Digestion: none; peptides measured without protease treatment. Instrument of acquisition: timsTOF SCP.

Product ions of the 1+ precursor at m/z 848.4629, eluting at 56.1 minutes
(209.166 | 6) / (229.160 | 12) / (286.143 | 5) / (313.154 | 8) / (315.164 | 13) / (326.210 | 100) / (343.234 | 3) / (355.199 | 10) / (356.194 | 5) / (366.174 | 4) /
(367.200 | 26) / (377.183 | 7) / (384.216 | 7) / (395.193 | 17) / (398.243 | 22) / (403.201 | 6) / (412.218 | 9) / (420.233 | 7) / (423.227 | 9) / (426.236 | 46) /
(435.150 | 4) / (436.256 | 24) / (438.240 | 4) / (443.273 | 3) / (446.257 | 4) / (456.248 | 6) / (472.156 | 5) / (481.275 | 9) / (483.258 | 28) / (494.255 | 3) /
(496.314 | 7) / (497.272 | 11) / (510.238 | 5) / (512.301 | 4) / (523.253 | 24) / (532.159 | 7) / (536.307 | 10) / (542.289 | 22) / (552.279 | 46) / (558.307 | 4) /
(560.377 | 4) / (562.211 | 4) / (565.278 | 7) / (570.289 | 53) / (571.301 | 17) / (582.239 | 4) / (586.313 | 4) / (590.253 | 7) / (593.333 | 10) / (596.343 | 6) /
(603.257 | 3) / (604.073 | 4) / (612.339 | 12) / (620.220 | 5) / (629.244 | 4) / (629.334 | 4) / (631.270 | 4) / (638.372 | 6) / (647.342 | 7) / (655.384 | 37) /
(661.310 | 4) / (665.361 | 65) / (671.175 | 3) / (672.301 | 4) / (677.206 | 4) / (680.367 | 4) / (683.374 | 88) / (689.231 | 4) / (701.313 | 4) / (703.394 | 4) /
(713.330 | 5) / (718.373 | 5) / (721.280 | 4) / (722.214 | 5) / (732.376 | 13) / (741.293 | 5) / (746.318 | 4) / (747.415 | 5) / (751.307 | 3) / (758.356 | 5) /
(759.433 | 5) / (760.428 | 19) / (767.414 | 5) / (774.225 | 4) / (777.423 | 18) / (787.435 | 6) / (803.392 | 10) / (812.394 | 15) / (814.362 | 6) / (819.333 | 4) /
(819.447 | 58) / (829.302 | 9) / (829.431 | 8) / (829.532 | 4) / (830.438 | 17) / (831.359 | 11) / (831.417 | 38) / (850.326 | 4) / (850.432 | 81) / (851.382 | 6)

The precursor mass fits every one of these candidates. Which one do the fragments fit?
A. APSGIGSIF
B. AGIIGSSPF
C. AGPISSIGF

Option A. For the b and y ions, the match counts are 10 for A, 3 for B and 5 for C.

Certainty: confident, 99%
Annotation: b4 at 313.154; int(SGIG) at 315.164; int(PSGI) at 355.199; a5 at 398.243; int(PSGIG) at 412.218; y4 at 423.227; b5 at 426.236; b6 at 483.258; y5 at 536.307; a7 at 542.289; b7-H2O at 552.279; b7 at 570.289; b7 M+1 at 571.301; y6 at 593.333; a8 at 655.384; b8-H2O at 665.361; y7 at 680.367; b8 at 683.374; y8 at 777.423; precursor-H2O at 830.438; precursor-NH3 at 831.417